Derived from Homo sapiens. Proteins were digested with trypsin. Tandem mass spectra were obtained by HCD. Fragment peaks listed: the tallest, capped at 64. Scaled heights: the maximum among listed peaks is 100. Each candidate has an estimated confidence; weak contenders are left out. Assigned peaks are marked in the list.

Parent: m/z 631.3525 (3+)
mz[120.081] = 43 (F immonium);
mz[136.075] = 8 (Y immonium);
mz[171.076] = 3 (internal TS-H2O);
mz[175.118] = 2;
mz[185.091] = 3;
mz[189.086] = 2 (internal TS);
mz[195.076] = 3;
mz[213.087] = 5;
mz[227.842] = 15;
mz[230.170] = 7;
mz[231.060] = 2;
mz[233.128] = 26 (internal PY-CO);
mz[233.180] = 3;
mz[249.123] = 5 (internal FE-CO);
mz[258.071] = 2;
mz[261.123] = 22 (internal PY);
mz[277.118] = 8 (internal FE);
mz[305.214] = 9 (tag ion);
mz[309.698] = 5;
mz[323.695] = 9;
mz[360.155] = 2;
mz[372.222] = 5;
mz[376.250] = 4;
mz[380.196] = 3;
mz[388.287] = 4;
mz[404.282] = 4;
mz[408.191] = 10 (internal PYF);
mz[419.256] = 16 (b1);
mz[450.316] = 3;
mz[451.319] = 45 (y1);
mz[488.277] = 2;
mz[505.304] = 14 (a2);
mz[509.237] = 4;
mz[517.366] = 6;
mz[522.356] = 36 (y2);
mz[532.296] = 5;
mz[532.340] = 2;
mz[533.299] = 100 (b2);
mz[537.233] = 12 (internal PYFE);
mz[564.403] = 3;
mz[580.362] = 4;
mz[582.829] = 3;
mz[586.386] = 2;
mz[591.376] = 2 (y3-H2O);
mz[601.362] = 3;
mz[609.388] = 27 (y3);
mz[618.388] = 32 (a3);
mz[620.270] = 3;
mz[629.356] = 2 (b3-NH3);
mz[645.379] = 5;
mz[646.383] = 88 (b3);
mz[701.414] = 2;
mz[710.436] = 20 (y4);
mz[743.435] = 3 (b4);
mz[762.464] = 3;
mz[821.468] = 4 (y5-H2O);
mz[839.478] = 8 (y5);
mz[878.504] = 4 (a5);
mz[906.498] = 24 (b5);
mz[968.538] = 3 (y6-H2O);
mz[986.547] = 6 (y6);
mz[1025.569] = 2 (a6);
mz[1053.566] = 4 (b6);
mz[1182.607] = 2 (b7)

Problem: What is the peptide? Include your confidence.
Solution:
#1 (+304.21)-NNIPYFETSAK(+304.21), 0.99

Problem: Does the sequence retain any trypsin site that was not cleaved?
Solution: No.